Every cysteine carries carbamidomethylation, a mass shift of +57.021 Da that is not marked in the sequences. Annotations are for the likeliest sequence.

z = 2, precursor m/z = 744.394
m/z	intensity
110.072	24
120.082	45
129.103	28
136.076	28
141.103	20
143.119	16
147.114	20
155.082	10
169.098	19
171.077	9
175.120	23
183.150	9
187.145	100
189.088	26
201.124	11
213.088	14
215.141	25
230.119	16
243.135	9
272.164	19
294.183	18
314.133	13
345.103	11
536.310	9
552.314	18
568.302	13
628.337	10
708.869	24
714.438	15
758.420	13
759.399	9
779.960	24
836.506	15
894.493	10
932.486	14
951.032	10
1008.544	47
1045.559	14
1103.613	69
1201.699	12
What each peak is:
120.082  imm(F)
129.103  y1-H2O+
141.103  a2+
147.114  y1+
169.098  b2+
294.183  y2+
314.133  int PN(+0.98)T
536.310  y4+
568.302  int PDILE
708.869  y12++
1103.613  y9+
Top hit: APN(+0.98)TPDILEIEFK (0.98)
Mods: deamidation on N3; Calculated monoisotopic mass: 1486.7555 Da; Matched intensity: 33%; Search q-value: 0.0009; Taxon: Homo sapiens; Precursor neutral mass: 1486.773 Da; Order not fixed by the main ion series: N3-T4, P5-E9, I10-E11

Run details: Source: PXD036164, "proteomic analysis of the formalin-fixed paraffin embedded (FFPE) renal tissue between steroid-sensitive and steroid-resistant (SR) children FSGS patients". Sample origin: Homo sapiens. FFPE sections deparaffinized (xylene, ethanol series), lysed/reduced/alkylated at 99°C, trypsin digested, C18 desalted; EASY-nLC 1200 C18 75 min gradient on Q Exactive HF-X, DDA, HCD. Recorded for this sample: material: kidney biopsy, formalin-fixed paraffin-embedded; clinical group: focal segmental glomerulosclerosis (children). Enzyme: trypsin. Ion dissociation was performed by HCD.